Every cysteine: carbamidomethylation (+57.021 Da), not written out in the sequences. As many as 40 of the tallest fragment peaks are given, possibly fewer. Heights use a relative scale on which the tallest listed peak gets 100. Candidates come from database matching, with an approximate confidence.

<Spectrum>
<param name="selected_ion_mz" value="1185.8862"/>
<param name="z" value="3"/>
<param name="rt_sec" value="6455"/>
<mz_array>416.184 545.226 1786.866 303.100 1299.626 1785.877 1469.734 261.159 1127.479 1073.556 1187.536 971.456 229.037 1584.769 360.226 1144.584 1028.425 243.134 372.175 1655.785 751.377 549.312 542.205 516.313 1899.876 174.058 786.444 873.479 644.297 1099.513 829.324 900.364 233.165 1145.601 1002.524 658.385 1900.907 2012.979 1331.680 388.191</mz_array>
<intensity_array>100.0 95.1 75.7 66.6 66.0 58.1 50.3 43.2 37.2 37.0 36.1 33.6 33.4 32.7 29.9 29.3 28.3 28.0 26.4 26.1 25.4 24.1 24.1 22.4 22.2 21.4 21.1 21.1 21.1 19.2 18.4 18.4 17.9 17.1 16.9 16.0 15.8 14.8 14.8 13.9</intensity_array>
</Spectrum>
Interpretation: [Acetyl]-MELEVPDEAESAEAGAVPSEAAWAAESGAAAGLAQK
Assignment confidence: high
Alternatives: none close
Elemental formula: C151H235N39O58S
Theoretical neutral mass: 3554.6359 Da
Intensity explained: 56%
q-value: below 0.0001
Source protein: Phosphatidylinositol 4-phosphate 5-kinase type-1 gamma (PIP5K1C, O60331)
Taxon: Homo sapiens
Measured neutral mass: 3554.637 Da
Order taken from the database: P6-A14, G15-V17, P18-W23, G28-A29, G32-K36
Labelled peaks: 516.313 y_5 | 658.385 y_7 +AA | 786.444 y_9 +GA | 873.479 y_10 +S | 1002.524 y_11 +E | 1073.556 y_12 +A | 1144.584 y_13 +A | 1785.877 y_19 | 2012.979 y_22 +GAV | 174.058 b_1 +[Acetyl]-M | 303.100 b_2 +E | 416.184 b_3 +L | 545.226 b_4 +E | 644.297 b_5 +V | 1584.769 y_17-NH3 | 388.191 a_3 | 243.134 EL internal | 372.175 ELE internal | 542.205 PDEAE internal | 1786.866 y_19 M+1

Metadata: This sample is of Homo sapiens origin. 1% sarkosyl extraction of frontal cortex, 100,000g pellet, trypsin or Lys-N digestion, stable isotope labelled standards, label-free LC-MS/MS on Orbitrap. Conditions of this sample: material: frontal cortex; clinical group: Alzheimer's disease. Enzyme: trypsin. Acquisition: HCD on Orbitrap Eclipse.